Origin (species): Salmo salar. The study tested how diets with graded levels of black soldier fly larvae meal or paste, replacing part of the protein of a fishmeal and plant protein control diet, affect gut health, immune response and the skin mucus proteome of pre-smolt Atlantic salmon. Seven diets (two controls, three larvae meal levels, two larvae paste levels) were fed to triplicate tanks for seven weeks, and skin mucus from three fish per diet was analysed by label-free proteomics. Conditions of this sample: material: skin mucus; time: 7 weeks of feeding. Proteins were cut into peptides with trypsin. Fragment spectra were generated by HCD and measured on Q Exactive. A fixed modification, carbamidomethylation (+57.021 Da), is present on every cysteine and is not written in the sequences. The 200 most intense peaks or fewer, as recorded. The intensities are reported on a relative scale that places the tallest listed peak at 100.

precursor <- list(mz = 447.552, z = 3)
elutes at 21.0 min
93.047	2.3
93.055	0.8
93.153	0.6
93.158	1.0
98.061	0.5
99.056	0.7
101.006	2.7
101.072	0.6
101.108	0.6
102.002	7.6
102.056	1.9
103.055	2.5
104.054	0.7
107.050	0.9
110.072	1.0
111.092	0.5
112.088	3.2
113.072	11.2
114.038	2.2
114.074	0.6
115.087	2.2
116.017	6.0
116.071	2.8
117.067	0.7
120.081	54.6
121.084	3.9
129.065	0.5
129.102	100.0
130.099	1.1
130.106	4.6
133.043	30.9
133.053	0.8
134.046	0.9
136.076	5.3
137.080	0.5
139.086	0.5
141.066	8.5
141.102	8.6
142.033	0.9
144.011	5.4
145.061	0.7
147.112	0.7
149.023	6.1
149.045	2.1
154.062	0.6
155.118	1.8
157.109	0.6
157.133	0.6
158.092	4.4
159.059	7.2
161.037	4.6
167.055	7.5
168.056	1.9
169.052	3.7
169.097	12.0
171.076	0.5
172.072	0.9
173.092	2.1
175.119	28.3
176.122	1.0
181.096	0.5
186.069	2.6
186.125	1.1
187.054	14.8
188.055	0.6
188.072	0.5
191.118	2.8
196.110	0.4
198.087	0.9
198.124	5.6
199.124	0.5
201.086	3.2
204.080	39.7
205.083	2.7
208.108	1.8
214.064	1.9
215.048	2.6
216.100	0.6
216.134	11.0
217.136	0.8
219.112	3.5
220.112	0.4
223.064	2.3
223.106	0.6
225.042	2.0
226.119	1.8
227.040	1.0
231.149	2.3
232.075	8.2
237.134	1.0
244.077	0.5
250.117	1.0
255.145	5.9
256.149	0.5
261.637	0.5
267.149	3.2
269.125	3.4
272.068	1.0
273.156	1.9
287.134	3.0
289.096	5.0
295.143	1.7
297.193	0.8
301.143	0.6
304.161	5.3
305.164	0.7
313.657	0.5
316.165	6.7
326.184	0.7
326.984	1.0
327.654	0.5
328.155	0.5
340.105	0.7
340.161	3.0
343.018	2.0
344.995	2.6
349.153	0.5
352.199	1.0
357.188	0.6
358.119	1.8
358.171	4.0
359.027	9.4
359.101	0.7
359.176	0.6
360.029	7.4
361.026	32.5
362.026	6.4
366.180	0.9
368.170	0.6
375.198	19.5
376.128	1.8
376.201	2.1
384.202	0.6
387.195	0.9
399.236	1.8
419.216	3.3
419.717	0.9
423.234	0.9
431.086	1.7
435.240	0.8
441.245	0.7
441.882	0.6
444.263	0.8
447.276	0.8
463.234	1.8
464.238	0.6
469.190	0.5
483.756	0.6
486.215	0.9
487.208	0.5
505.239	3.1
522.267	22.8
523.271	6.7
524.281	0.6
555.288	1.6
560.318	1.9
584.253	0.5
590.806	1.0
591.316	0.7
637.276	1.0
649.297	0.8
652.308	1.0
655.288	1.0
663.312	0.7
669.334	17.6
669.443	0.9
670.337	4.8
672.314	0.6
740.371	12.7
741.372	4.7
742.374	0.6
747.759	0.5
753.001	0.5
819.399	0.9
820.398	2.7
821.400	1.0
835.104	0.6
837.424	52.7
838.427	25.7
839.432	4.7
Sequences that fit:
1) CAGSKPAFFAER | confident
Mods: only the fixed ones; Chemical formula: C59H89N17O17S; Bonds covered: 11 of 11; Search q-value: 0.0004; Precursor neutral mass: 1339.634 Da; Order not shown by the fragments: none
Fragment annotation: y1 175.119, y2 304.161, y3 375.198, y4 522.267, y4++ 261.637, y5 669.334, y6 740.371, y7 837.424, y7++ 419.216, y10++ 555.288, y11++ 590.806, b2 232.075, b3 289.096, b4 376.128, b6++ 301.143, b7 672.314, y1-H2O 157.109, y1-NH3 158.092, y2-NH3 287.134, y3-H2O 357.188, y3-NH3 358.171, y4-NH3 505.239, y5-NH3 652.308, y7-NH3 820.398, b2-H2O 214.064, b4-H2O 358.119, b5-H2O 486.215, b6-NH3 584.253, b7-NH3 655.288, b7-H2O++ 327.654, a1 133.043, a2 204.080, internal-AG-CO 101.072, internal-GS-CO 117.067, internal-AG 129.065, internal-PA-CO 141.102, internal-GS 145.061, internal-PA 169.097, internal-AE-CO 173.092, internal-AF-CO 191.118, internal-SK-H2O 198.124, internal-AE 201.086, internal-SK 216.134, internal-AF 219.112, internal-GSK-H2O 255.145, internal-FF-CO 267.149, internal-GSK 273.156, internal-FF 295.143, internal-KPA 297.193, internal-PAF 316.165, internal-AFF 366.180, internal-KPAF 444.263, internal-PAFF 463.234, internal-PAFFAE 663.312, imm K 101.108, imm E 102.056, imm R-NH3 112.088, imm F 120.081, imm F 13C 121.084, a1 13C 134.046, y1 13C 176.122, internal-SK-H2O 13C 199.124, a2 13C 205.083, internal-SK 13C 217.136, internal-GSK-H2O 13C 256.149, y2 13C 305.164, y3-NH3 13C 359.176, y3 13C 376.201, y7++ 13C 419.717, internal-PAFF 13C 464.238, y4 13C 523.271, y5 13C 670.337, y6 13C 741.372, y6 13C2 742.374, y7-NH3 13C 821.400, y7 13C 838.427, y7 13C2 839.432